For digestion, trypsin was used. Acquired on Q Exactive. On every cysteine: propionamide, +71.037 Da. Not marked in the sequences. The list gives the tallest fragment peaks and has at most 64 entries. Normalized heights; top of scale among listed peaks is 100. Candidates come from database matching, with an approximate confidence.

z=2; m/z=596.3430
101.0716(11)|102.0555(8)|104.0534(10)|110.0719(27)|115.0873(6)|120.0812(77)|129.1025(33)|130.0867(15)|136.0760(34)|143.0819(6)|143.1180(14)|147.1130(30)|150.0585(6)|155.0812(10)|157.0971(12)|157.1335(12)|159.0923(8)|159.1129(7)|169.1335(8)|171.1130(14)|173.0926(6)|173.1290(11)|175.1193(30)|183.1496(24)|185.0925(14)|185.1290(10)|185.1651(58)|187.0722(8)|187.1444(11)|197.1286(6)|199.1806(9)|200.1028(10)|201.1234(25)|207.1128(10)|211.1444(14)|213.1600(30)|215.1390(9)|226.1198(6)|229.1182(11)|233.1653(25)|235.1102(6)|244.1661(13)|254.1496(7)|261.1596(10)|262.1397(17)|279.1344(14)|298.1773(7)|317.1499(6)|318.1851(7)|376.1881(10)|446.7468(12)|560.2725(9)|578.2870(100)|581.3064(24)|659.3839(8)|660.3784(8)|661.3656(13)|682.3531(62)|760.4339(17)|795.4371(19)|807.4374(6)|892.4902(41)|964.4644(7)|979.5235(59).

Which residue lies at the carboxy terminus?
R (arginine).

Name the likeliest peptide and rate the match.
VISPITGYVSR [0.99]

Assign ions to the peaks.
136.0760 imm(Y) | 175.1193 y_1 | 185.1651 a_2 | 213.1600 b_2 | 298.1773 int(ISP) | 446.7468 y_8^2 | 581.3064 y_5 | 682.3531 y_6 | 795.4371 y_7 | 892.4902 y_8 | 979.5235 y_9